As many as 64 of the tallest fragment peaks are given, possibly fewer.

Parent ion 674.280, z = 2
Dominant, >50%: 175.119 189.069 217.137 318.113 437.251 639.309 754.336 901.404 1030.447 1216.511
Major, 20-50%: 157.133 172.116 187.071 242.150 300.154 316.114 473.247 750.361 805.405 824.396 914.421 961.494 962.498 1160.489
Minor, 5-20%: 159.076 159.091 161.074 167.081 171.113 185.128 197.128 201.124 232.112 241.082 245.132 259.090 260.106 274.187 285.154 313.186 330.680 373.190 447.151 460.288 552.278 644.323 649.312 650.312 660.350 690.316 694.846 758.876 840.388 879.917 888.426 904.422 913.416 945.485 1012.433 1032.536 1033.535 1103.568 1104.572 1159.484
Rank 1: MGEEFDSDYVR
Estimated probability: 0.99
Other possibilities: none
Modifications: none
Theoretical neutral mass: 1346.5449 Da
Share of listed intensity explained: 50%
Protein: Acyl-[acyl-carrier-protein]--UDP-N-acetylglucosamine O-acyltransferase (lpxA, Q5LSU3)
Position in protein: 232-242
Species: Ruegeria pomeroyi
Precursor neutral mass: 1346.545 Da
Stretches of unproven order: none
Peak annotations: 175.119 -> y1; 274.187 -> y2; 437.251 -> y3; 552.278 -> y4; 639.309 -> y5; 754.336 -> y6; 901.404 -> y7; 1030.447 -> y8; 1159.484 -> y9; 1216.511 -> y10; 189.069 -> b2; 318.113 -> b3; 447.151 -> b4; 1012.433 -> y8-H2O; 161.074 -> a2; 159.076 -> internal GE-CO; 187.071 -> internal GE; 316.114 -> internal GEE; 1160.489 -> y9 isotope

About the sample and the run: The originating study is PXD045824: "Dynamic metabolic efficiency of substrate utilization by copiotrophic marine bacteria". Species in the dataset: Alteromonas macleodii and Ruegeria pomeroyi DSS-3. The sample: strain: DSS-3; material: cells; medium: glucose + acetate. Cleavage enzyme: trypsin. MS used: Orbitrap Fusion.